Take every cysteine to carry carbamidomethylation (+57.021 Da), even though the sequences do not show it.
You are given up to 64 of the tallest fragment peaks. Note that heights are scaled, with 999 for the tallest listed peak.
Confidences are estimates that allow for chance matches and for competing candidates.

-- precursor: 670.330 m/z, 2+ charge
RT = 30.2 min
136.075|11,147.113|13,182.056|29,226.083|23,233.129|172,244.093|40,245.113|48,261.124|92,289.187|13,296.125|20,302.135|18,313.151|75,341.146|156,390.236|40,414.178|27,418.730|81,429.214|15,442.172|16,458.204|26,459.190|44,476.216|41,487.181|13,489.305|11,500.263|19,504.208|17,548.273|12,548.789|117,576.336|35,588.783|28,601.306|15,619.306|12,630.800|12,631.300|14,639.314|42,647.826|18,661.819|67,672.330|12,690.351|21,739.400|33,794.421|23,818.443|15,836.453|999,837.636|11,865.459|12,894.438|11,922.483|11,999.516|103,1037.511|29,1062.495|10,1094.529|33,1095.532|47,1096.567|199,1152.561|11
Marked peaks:
136.075  imm. Y
147.113  y1
226.083  b2-H2O
233.129  int PY-CO
244.093  b2
261.124  int PY
289.187  y3
313.151  a3
341.146  b3
390.236  y4
418.730  y8²⁺
476.216  a4
487.181  b4-NH3
489.305  y5
500.263  y9²⁺
504.208  b4
548.273  int PYSVT
548.789  y10²⁺
576.336  y6
619.306  int PYSVTA
661.819  precursor-NH3²⁺
739.400  y7
818.443  y8-H2O
836.453  y8
999.516  y9
1096.567  y10
Best hit: [Formyl]-TNPYPYSVTAAK
Confidence: highly likely
Close rivals: none
Modified residues: formylation on the N-terminus
Chemical formula: C61H90N14O20
Calculated mass: 1338.6456 Da
Backbone bonds with an ion: 9 of 11
Organism: Ferrimicrobium acidiphilum
Measured neutral mass: 1338.645 Da
Order not shown by the fragments: T1-N2

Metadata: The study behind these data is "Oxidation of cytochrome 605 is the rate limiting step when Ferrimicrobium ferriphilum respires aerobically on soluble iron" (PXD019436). Material from Ferrimicrobium acidiphilum DSM 19497 was analysed. Recorded for this sample: strain: DSM 19497; material: cells. Protease used: trypsin. Instrument: Orbitrap Fusion (fragmentation by HCD).